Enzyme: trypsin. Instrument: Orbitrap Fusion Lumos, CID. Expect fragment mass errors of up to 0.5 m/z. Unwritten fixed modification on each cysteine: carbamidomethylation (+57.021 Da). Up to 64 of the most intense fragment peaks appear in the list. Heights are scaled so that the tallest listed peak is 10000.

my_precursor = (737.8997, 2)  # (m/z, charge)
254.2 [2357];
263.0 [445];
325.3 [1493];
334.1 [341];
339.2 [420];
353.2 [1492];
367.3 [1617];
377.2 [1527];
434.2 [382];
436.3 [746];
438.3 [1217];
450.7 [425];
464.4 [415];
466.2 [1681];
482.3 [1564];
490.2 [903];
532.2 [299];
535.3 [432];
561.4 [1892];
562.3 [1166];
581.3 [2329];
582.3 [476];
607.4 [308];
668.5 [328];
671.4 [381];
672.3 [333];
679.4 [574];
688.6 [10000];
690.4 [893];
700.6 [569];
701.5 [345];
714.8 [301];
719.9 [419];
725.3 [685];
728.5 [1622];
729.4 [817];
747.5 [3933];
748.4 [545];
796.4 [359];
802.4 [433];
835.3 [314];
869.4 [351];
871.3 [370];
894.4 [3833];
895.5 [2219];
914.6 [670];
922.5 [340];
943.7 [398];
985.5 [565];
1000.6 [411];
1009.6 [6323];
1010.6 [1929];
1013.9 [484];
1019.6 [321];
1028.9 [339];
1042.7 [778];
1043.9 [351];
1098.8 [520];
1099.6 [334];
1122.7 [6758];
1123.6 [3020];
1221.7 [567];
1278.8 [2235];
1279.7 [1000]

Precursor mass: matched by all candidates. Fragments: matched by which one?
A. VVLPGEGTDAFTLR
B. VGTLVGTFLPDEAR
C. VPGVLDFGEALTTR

The answer is C. Matching b and y ions: 5 for A, 4 for B and 19 for C.

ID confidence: firm
Fragment annotation: y3 (377.2), y4 (490.2), y5 (561.4), y6 (690.4), y7 (747.5), y8 (894.4), y9 (1009.6), y10 (1122.7), y11 (1221.7), y12 (1278.8), y13(2+) (688.6), b3 (254.2), b4 (353.2), b5 (466.2), b6 (581.3), b7 (728.5), b9 (914.6), b10 (985.5), b11 (1098.8), a4 (325.3), a5 (438.3), b6 M+1 (582.3), b7 M+1 (729.4), y7 M+1 (748.4), y8 M+1 (895.5), y9 M+1 (1010.6), b11 M+1 (1099.6), y10 M+1 (1123.6), y12 M+1 (1279.7)